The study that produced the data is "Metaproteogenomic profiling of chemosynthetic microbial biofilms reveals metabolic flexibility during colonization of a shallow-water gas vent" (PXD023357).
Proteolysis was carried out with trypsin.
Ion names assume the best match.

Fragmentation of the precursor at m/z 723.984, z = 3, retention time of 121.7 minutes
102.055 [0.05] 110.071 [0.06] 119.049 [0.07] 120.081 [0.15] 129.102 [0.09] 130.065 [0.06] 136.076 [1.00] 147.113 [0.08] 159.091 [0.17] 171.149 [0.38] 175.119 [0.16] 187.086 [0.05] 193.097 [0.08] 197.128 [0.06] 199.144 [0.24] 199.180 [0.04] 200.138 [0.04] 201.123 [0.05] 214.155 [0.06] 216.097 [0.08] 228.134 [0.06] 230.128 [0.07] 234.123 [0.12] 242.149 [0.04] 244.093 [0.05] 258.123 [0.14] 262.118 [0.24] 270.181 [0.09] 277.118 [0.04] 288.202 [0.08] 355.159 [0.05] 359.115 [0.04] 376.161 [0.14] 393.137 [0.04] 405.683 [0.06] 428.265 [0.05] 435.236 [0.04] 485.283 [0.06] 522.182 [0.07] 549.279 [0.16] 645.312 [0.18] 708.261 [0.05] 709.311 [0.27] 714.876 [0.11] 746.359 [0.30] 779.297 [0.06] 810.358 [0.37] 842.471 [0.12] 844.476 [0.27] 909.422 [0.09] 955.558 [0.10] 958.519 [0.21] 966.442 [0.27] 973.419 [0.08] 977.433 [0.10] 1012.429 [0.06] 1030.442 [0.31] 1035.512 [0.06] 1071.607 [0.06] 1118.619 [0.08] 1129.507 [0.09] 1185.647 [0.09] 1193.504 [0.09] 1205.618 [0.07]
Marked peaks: Imm-Y (136.076); a2 (171.149); y6 (810.358); y8 (1030.442); y6-CH4SO (746.359); y5 (709.311); y8-CH4SO (966.442); b2 (199.144); y5-CH4SO (645.312); Imm-W (159.091); y4 (549.279); y1 (175.119); AW internal (258.123); b8 (977.433); y9 (1193.504); b3 (270.181); y7-CH4SO (909.422); y9-CH4SO (1129.507); y7 (973.419); NE-CO internal (216.097); y2 (288.202); AW-CO internal (230.128); YDNE internal (522.182); y4-CH4SO (485.283); y8-H2O (1012.429); y6++ (405.683); Imm-E (102.055); y5++ (355.159); NE internal (244.093); y3 (435.236); YDN internal (393.137)
Peptide call: VVAWYDNEYGYTC(+57.02)NM(+15.99)LR
Conf.: confident, 99%
Other possibilities: n/a
Formula: C96H136N24O30S2
Calculated mass: 2168.9296 Da
Explained intensity: 64%
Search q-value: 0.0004
Order not fixed by the main ion series: W4-E8